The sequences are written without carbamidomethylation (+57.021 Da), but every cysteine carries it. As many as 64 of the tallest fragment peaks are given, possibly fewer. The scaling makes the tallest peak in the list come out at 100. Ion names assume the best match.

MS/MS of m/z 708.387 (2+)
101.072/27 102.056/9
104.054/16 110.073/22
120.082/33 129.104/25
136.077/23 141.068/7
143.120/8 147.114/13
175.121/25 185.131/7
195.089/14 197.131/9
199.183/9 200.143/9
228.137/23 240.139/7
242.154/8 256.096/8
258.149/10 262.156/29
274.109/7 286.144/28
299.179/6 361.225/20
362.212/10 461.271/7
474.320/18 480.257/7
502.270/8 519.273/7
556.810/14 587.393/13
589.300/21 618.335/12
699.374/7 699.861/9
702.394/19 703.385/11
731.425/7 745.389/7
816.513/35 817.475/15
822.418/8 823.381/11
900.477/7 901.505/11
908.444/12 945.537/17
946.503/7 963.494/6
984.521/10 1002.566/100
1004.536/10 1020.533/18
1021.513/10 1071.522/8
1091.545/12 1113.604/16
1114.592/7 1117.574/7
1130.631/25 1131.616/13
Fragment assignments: 175.121 -> y1 | 262.156 -> y2 | 361.225 -> y3 | 587.393 -> y5 | 816.513 -> y7 | 945.537 -> y8 | 1002.566 -> y9 | 1130.631 -> y10 | 286.144 -> b3 | 1113.604 -> y10-NH3 | 556.810 -> y10-H2O++ | 258.149 -> a3 | 699.374 -> precursor-H2O++ | 101.072 -> imm Q | 102.056 -> imm E
Putative peptide: DGLQGETQLLVSR
Confidence: 99%
Modified residues: none
Formula: C59H102N18O22
Theoretical neutral mass: 1414.7416 Da
Matched intensity: 40%
Bond coverage: 8 of 12
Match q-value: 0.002
Neutral mass: 1414.759 Da
Termini: one end was not made by the enzyme

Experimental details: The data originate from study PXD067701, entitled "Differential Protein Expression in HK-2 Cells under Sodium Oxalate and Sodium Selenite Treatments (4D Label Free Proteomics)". Sample from Homo sapiens. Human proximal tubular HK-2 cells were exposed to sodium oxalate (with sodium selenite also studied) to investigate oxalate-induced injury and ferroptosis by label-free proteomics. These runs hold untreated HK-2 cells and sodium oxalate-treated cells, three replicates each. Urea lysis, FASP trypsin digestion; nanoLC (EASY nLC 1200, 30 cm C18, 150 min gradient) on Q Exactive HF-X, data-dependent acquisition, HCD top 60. Experimental condition: strain: HK-2; material: cells; treatment: sodium oxalate. The proteins were cleaved with trypsin. Fragmentation used: HCD.